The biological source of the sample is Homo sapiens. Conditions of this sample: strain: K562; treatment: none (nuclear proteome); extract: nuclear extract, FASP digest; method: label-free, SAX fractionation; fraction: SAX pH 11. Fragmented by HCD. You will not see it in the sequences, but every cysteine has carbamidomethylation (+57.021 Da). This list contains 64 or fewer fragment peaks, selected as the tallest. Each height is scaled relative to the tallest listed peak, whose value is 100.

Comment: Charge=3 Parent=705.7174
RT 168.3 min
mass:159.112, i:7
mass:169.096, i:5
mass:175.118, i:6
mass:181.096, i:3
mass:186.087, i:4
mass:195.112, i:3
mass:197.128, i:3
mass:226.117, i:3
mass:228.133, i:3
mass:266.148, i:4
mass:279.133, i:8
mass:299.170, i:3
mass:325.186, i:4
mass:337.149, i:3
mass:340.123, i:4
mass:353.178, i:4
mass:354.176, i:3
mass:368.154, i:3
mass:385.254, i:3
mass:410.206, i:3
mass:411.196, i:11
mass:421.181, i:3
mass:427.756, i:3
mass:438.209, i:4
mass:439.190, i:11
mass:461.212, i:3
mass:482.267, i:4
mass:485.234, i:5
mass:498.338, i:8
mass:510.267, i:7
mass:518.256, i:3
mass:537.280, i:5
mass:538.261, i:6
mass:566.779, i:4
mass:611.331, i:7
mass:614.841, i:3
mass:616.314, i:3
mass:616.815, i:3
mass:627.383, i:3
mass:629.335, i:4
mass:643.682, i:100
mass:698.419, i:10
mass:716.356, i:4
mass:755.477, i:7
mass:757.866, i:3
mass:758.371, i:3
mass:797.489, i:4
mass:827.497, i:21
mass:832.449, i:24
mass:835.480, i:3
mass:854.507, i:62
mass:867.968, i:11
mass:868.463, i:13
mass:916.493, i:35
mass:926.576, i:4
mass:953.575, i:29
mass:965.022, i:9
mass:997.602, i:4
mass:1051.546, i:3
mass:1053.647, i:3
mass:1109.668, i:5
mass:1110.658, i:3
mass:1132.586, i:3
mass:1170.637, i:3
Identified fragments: 175.118 y1 +R; 385.254 y3 +PL; 498.338 y4 +I; 627.383 y5 +E; 698.419 y6 +A; 797.489 y7 +V; 832.449 y15++; 867.968 y16++ +A; 916.493 y17++ +P; 611.331 y17+++; 965.022 y18++ +P; 643.682 y18+++; 169.096 b2-H2O; 266.148 b3-H2O; 566.779 b11-H2O++; 159.112 a2; 868.463 y16++ isotope
First choice: SVPPAPTRPSCPAVAEIPLR
Confidence: 99%
Mods: only the fixed ones
Elemental formula: C93H155N27O27S
Calculated mass: 2114.1306 Da
Cleavages seen: 10 of 19
From protein: Kinesin-like protein KIF2C (KIF2C, Q99661)
Location: 144-163
Species: Homo sapiens
Neutral mass: 2114.130 Da
Order taken from the database: S1-V2, P6-A13, P18-L19